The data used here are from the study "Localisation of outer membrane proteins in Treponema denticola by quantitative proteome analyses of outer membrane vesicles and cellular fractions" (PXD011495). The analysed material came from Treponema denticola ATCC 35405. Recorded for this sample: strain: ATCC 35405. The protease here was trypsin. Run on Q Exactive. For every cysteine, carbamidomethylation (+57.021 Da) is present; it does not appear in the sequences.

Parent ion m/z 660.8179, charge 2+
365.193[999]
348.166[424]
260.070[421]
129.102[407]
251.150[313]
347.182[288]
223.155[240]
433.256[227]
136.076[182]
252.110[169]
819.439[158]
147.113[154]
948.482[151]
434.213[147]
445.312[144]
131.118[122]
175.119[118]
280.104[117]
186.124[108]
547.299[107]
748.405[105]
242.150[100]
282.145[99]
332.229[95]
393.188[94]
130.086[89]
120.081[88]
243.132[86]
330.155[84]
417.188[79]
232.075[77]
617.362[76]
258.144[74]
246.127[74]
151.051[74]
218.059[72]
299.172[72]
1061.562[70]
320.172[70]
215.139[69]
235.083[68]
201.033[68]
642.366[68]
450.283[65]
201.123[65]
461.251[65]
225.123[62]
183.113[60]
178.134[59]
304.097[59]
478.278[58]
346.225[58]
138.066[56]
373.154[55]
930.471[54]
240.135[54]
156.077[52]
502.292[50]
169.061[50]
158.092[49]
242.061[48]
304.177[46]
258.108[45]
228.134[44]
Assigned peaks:
147.113 y1
332.229 y3
445.312 y4
617.362 y6
748.405 y7
819.439 y8
948.482 y9
1061.562 y10
260.070 b2
373.154 b3
129.102 y1-H2O
130.086 y1-NH3
930.471 y9-H2O
242.061 b2-H2O
232.075 a2
304.097 int(MGD)
Assignment: (ac)-GCIEAMGDLGKK (prob. 85%); or other (prob. 15%)
Modifications: acetylation on the N-terminus
Elemental formula: C54H93N15O19S2
Precursor mass error: -0.1 ppm
Matched intensity: 27%
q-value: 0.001
Source protein: Probable glycine dehydrogenase (decarboxylating) subunit 2 (gcvPB, P62031)
Protein positions: 103-114
Protein's organism: Treponema denticola
Precursor neutral mass: 1319.621 Da